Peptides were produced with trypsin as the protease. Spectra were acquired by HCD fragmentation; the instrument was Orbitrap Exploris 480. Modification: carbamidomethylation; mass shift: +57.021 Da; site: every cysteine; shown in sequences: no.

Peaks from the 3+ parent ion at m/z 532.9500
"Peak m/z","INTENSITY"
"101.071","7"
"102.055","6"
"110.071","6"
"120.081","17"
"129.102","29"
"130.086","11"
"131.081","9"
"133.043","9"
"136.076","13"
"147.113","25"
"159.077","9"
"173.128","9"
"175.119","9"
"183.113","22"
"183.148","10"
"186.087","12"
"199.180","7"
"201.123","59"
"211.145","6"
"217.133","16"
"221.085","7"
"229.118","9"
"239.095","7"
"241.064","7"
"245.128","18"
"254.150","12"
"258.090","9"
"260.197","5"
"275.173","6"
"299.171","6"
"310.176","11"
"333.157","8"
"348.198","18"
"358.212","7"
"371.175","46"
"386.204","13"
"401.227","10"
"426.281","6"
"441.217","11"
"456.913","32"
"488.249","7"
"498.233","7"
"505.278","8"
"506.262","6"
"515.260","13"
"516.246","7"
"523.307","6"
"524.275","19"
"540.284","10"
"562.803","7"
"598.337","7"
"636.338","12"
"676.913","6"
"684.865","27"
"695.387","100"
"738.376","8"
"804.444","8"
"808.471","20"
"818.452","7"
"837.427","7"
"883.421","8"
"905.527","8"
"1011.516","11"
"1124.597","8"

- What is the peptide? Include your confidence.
  EVPFIKDDIVMYK, probability 0.99

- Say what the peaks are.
  102.055	a1
120.081	imm. F
129.102	y1-H2O
130.086	y1-NH3
136.076	imm. Y
147.113	y1
201.123	a2
229.118	b2
310.176	y2
358.212	int PFI
441.217	y3
456.913	y11 3+
506.262	y8 2+
540.284	y4
562.803	y9 2+
636.338	y10 2+
684.865	y11 2+
883.421	y7
1011.516	y8
1124.597	y9
Another precursor seems to contribute: CPLPFLYR (2+), giving y1 175.119, b2 258.090, b3 371.175, y4 598.337, y5 695.387, y6 808.471, y7 905.527